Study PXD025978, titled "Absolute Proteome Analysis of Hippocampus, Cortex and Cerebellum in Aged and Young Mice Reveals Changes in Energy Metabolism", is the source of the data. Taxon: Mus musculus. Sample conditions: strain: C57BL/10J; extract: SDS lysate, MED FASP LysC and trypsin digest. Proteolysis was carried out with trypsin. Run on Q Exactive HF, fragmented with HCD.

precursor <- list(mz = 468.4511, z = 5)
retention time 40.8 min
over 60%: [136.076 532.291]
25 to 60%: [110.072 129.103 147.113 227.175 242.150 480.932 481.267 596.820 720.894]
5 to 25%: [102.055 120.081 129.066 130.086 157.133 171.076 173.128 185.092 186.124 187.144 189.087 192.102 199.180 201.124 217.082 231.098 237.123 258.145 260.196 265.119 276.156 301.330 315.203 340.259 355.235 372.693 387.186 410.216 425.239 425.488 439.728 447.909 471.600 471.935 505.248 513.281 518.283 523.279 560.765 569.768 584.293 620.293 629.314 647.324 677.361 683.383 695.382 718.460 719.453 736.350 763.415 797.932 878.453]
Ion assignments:
ion	m/z
y1	147.113
y2	276.156
y4	518.283
y5	647.324
y6(2+)	372.693
b2	242.150
b4	513.281
b6	683.383
b10(3+)	410.216
b11(3+)	447.909
b12(2+)	720.894
b12(3+)	480.932
b14(2+)	797.932
b14(3+)	532.291
y1-H2O	129.103
y1-NH3	130.086
y2-H2O	258.145
y3-H2O	387.186
y5-H2O	629.314
E immonium	102.055
H immonium	110.072
b12(3+) 13C	481.267
Interpretation: IQRDVAHN[Deamidated]HRLVPGPELEEK
Estimated probability: 0.90
Mass error: +0.1 ppm
Share of listed intensity explained: 46%
Protein's organism: Mus musculus
Observed mass: 2337.219 Da
Residues whose order the peaks leave open: I1-Q2, R3-D4, V5-A6, H7-R10, P13-G14, L17-E18